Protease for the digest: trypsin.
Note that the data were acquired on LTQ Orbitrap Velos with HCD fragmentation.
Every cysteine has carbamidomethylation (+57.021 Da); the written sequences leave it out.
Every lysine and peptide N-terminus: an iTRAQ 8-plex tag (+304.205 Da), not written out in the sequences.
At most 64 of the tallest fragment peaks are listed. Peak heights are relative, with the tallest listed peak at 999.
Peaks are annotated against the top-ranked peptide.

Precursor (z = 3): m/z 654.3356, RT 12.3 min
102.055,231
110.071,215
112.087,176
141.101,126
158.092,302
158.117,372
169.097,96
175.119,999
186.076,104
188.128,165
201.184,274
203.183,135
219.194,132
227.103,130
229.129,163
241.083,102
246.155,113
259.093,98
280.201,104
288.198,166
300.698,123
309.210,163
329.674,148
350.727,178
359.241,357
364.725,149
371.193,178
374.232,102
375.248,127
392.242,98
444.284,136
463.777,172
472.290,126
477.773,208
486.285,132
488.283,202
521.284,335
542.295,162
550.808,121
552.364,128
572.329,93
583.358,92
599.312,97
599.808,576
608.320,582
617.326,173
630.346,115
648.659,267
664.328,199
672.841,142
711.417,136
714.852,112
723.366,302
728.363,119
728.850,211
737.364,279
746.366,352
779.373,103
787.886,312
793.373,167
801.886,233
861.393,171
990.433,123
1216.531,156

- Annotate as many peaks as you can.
  175.119 is y1 +R, 246.155 is y2 +A, 359.241 is y3 +L, 488.283 is y4 +E, 617.326 is y5 +E, 746.366 is y6 +E, 861.393 is y7 +D, 990.433 is y8 +E, 1216.531 is y10 +PE, 309.210 is b2++ +RR, 486.285 is b5++ +QPE, 550.808 is b6++ +E, 608.320 is b7++ +D, 672.841 is b8++ +E, 737.364 is b9++ +E, 801.886 is b10++ +E, 158.092 is y1-NH3, 229.129 is y2-NH3, 599.312 is y5-H2O, 728.363 is y6-H2O, 300.698 is b2-NH3++, 364.725 is b3-NH3++, 477.773 is b5-NH3++, 542.295 is b6-NH3++, 599.808 is b7-NH3++, 664.328 is b8-NH3++, 728.850 is b9-NH3++, 793.373 is b10-NH3++, 648.659 is precursor-NH3+++, 227.103 is int(PE), 241.083 is int(EE-H2O), 259.093 is int(EE), 102.055 is immonium E, 112.087 is immonium R-NH3

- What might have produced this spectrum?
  {"RRQPEEDEEELAR": "99%"}